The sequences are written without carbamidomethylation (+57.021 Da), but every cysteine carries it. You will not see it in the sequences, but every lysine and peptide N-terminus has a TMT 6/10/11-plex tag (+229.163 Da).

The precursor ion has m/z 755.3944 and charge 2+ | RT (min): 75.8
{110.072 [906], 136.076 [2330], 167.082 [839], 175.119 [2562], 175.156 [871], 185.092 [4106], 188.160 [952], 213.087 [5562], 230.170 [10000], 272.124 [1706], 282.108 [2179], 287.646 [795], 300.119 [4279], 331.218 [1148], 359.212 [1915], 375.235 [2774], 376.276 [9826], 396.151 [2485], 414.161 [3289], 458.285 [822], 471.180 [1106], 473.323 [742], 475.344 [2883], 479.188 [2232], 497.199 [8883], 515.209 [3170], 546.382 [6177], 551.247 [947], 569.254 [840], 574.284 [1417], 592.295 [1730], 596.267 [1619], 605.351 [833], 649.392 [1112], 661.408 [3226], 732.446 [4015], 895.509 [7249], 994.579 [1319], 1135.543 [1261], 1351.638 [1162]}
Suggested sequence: EVFTNEADLSR 90%
Modified residues: only the fixed ones
Formula: C62[13C]4H105N16[15N]O23
Precursor error: +4.5 ppm
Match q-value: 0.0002
Fragment annotation: cleaved tag 230.170; y(3) 375.235; y(1) 175.119; b(1) 359.212; b(8) 1135.543; a(1) 331.218; b(3) 605.351; b(2) 458.285

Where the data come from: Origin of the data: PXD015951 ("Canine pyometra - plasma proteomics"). In terms of species, the sample is from Canis lupus familiaris. Lithium-heparin plasma; BCA, reduction (DTT), alkylation (IAA), acetone precipitation, trypsin digestion; TMT sixplex labelling with pooled internal standard at 126; nanoLC C18 50 cm, 120 min gradient; Q Exactive Plus DDA Top8 positive mode, HCD. The sample: material: blood plasma. Enzymatic digestion was performed using trypsin. Run on Q Exactive Plus.